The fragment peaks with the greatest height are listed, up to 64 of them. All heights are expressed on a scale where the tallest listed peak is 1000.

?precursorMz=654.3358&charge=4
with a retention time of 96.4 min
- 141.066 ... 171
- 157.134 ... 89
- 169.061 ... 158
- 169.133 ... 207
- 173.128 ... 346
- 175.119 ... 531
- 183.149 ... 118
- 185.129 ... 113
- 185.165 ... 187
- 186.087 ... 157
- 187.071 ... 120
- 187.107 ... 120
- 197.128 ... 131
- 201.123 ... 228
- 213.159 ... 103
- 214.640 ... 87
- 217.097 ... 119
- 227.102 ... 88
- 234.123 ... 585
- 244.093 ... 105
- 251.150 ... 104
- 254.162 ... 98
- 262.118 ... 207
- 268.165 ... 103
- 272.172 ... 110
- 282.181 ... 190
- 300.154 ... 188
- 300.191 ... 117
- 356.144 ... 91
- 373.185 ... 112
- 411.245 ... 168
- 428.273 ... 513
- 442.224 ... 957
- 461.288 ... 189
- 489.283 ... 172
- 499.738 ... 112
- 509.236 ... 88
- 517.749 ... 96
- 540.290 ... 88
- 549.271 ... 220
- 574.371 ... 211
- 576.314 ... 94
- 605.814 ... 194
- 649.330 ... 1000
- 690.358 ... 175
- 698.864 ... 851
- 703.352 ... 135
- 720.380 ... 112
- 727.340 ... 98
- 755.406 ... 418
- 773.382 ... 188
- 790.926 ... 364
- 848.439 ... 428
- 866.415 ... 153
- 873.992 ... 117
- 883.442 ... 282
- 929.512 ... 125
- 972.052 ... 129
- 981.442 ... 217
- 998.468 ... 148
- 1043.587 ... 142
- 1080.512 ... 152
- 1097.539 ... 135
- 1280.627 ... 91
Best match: NFKVSNTQDALVSIVDYYEPRR
Confidence in the match: 0.99
Modified residues: none
Chemical formula: C116H180N32O37
Monoisotopic mass: 2613.3187 Da
Explained intensity: 82%
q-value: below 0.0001
Residues whose order the peaks leave open: N1-F2, K3-V4, T7-Q8, Y18-E19, P20-R21
Interpreted peaks:
649.330 → y10²⁺
442.224 → y6²⁺
698.864 → y11²⁺
234.123 → a2
175.119 → y1
428.273 → y3
848.439 → y14²⁺
755.406 → y12²⁺
790.926 → y13²⁺
173.128 → int SI-CO
883.442 → y6
201.123 → int SI
549.271 → y8²⁺
981.442 → y7-NH3
262.118 → b2
605.814 → y9²⁺
282.181 → int LVS-H2O
461.288 → a4
300.154 → int DAL
185.165 → int LV-CO
690.358 → b6
489.283 → b4
411.245 → y3-NH3
866.415 → y6-NH3
1080.512 → y8-NH3
998.468 → y7
703.352 → y5-NH3
1097.539 → y8
187.071 → int DA
187.107 → int VS
300.191 → int LVS
185.129 → int AL
720.380 → y5
499.738 → y7²⁺
373.185 → b3-NH3
244.093 → int QD
213.159 → int LV
254.162 → int PR
517.749 → b9²⁺
576.314 → b5
1280.627 → y10-NH3
157.134 → int AL-CO
509.236 → b9-NH3²⁺
227.102 → int EP
540.290 → y4-NH3
214.640 → y3²⁺

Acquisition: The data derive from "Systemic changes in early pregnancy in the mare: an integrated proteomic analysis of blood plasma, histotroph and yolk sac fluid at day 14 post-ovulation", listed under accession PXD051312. The biological material was derived from Equus caballus. Peptides were generated by digestion with trypsin. Fragmentation by HCD.